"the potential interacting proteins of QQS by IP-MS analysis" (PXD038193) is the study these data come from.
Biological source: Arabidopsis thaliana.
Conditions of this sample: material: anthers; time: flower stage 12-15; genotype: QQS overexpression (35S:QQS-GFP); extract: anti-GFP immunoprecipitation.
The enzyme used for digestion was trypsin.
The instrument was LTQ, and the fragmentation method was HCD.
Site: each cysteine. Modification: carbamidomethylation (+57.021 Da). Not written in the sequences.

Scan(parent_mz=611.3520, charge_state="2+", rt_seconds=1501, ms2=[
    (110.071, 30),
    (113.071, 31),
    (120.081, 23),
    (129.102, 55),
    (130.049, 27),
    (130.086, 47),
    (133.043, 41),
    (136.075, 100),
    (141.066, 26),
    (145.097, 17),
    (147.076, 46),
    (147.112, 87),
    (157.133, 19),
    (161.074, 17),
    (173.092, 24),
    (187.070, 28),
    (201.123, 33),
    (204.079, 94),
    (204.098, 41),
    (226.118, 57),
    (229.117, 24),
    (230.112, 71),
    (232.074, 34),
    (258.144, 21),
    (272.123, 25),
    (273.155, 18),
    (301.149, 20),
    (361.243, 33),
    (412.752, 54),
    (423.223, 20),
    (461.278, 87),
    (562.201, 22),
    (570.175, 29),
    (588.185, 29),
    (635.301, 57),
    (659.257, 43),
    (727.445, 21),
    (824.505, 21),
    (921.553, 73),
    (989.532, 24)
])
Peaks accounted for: a2 at 145.10; b2 at 173.09; int. GAP at 226.12; b3 at 230.11; a4 at 273.16; b4 at 301.15; y8²⁺ at 412.75; y9²⁺ at 461.28; y7 at 727.45; y8 at 824.51; y9 at 921.55
Possible peptides:
- TAGAPPPAAIISR	90%
Mods: none
Cleavages seen: 5 of 12
Neutral mass: 1220.689 Da
Cleavage: one end was not made by the enzyme
Residues whose order the peaks leave open: T1-A2, P7-R13